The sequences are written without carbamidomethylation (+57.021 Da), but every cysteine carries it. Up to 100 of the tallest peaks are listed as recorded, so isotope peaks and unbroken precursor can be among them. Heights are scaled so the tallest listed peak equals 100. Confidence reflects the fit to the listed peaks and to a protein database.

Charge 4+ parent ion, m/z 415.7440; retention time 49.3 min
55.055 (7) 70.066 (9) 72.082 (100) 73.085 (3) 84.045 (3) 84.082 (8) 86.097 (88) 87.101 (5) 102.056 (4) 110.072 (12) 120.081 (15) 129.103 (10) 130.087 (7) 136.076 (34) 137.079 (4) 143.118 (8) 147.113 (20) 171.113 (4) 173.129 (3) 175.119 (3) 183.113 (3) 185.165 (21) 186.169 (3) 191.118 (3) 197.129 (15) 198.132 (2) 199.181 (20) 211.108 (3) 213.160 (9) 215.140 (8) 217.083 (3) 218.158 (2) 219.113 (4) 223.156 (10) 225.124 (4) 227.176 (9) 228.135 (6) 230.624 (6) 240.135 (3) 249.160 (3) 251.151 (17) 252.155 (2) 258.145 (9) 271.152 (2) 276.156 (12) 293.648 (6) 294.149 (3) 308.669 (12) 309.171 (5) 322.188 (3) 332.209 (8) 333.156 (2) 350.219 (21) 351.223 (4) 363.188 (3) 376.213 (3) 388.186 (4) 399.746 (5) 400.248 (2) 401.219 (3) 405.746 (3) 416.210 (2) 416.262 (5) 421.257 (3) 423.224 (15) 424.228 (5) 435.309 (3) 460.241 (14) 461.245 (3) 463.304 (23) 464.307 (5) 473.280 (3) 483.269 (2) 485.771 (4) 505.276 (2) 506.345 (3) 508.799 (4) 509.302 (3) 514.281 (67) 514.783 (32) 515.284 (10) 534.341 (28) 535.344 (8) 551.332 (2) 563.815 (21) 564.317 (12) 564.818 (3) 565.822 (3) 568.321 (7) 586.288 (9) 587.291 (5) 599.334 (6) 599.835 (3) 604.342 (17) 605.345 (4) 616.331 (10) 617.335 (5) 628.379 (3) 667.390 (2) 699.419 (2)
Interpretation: HIVIAVGGRPTVPSEK [secure, 99%]
Modifications: none; Chemical formula: C74H126N22O21; Theoretical neutral mass: 1658.9468 Da; Explained intensity: 71%; Species: Cryptococcus neoformans; Neutral mass: 1658.947 Da; Stretches of unproven order: H1-I2, G8-T11
Assigned peaks: 72.082: imm(V), 86.097: imm(L/I), 514.281: y10++, 514.783: y10++ iso1, 534.341: b5, 463.304: b4, 563.815: y11++, 185.165: int. IV-CO, 350.219: b3, 147.113: y1, 251.151: b2, 197.129: int. VP, 460.241: y4, 276.156: y2, 564.317: y11++ iso1, 110.072: imm(H), 129.103: y1-H2O, 223.156: a2, 515.284: y10++ iso2, 213.160: int. IV, 258.145: y2-H2O, 70.066: imm(P), 143.118: int. AV-CO, 84.082: imm(K-NH3), 332.209: b3-H2O, 535.344: b5 iso1, 130.087: y1-NH3, 228.135: int. AVG, 599.334: y12++, 230.624: y4++, 464.307: b4 iso1, 87.101: imm(L/I) iso1, 102.056: imm(E), 351.223: b3 iso1, 171.113: int. AV, 485.771: y9++, 73.085: imm(V) iso1, 564.818: y11++ iso2, 599.835: y12++ iso1, 186.169: int. IV-CO iso1, 217.083: int. SE, 363.188: y3, 461.245: y4 iso1, 376.213: y11+++, 84.045: imm(E-H2O), 435.309: a4, 506.345: a5, 505.276: y10-H2O++, 198.132: int. VP iso1, 271.152: y5-H2O++, 252.155: b2 iso1, 551.332: b11++

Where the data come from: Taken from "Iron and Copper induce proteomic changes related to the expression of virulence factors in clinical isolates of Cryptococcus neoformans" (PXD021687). Organism: Cryptococcus neoformans VNI. Experimental condition: strain: clinical isolate 2807 (VNI); material: cytoplasmic protein extract of yeast cells; medium: minimal medium. Protease used: trypsin. Instrument of acquisition: Q Exactive HF.